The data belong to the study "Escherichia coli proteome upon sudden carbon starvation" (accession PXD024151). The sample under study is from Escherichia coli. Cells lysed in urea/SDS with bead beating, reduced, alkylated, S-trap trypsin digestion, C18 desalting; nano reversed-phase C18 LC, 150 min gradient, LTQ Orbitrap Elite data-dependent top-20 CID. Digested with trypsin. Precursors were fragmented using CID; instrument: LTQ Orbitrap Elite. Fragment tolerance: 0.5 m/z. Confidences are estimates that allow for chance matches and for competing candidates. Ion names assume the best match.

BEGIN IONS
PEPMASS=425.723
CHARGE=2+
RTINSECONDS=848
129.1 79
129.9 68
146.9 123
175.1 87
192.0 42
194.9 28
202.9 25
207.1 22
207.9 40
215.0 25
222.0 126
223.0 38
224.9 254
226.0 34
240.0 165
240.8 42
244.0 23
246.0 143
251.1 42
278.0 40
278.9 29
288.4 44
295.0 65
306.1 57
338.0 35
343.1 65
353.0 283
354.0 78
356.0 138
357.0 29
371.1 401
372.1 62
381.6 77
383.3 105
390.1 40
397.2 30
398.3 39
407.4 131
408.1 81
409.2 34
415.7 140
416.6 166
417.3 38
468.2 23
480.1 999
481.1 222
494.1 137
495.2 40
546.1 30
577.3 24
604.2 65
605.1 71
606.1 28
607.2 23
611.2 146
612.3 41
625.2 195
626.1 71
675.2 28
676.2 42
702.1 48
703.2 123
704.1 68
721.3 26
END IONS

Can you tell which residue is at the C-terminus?
Residue: arginine (R).

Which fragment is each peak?
* 175.1 = y1
* 222.0 = b2-18
* 240.0 = b2
* 246.0 = y2
* 343.1 = a3
* 353.0 = b3-18
* 371.1 = b3
* 372.1 = b3 iso1
* 383.3 = y3
* 416.6 = prec-18^2+
* 468.2 = b4
* 480.1 = y4
* 481.1 = y4 iso1
* 605.1 = b5
* 606.1 = b5 iso1
* 611.2 = y5
* 612.3 = y5 iso1
* 676.2 = b6

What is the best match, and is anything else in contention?
[-17.0265]-QKMPHAR (prob. 99%)

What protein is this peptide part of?
Guanylate kinase (gmk, Q8XD88), residues 113 to 119.

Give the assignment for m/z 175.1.
At m/z 175.1 the ion is y1, which denotes the last residue (R), charge 1+.

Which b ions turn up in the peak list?
b2, b3, b4, b5 and b6.

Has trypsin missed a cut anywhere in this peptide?
1; cleavage was missed after K2.